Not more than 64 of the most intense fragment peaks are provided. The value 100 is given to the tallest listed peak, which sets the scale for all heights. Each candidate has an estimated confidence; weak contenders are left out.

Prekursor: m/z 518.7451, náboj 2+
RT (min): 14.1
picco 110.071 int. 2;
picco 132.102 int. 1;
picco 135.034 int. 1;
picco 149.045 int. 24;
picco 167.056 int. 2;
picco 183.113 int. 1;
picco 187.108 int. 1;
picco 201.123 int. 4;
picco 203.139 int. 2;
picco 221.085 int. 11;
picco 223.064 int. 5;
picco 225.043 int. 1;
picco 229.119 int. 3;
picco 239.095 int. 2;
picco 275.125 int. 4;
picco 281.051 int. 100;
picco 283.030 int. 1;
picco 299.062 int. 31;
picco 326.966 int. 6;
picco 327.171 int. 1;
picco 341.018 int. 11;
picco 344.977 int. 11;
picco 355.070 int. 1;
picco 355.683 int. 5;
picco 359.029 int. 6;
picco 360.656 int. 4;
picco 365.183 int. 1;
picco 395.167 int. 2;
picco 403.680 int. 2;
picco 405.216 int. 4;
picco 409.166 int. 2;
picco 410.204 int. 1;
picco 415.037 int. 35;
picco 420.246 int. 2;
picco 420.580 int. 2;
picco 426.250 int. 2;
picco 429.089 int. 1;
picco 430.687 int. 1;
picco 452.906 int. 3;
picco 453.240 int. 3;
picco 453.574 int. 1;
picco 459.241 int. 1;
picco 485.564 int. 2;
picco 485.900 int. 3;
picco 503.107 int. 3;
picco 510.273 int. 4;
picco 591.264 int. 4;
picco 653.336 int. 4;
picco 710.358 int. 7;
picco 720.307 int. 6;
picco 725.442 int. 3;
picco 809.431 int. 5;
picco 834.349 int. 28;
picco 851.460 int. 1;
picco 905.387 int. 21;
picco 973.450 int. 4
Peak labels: 132.10 [y1], 203.14 [y2], 275.13 [b2], 591.26 [b5], 720.31 [b6], 360.66 [b6(2+)], 834.35 [b7], 905.39 [b8], 409.17 [b7-17(2+)], 110.07 [imm. H]
Suggested sequence: HHSTQENAI
Confidence in the match: 0.98
PTMs: none; Calculated mass: 1035.4734 Da; Error: +2.2 ppm; Share of listed intensity explained: 18%; Cleavages seen: 5 of 8; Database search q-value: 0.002; Protein: Secreted frizzled-related protein 4 (SFRP4, Q6FHJ7); Location: 47-55; Taxon: Homo sapiens; Precursor neutral mass: 1035.476 Da; Residues the ladder does not order: S3-Q5

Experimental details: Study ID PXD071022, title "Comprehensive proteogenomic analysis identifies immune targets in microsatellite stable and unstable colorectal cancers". In terms of species, the sample is from Homo sapiens. The sample: material: primary tumor tissue (colon); clinical group: colorectal adenocarcinoma; extract: HLA class I peptides (W6/32 immunoprecipitation). A protease was not used on the sample before the peptides were measured. Spectra were acquired on Orbitrap Ascend.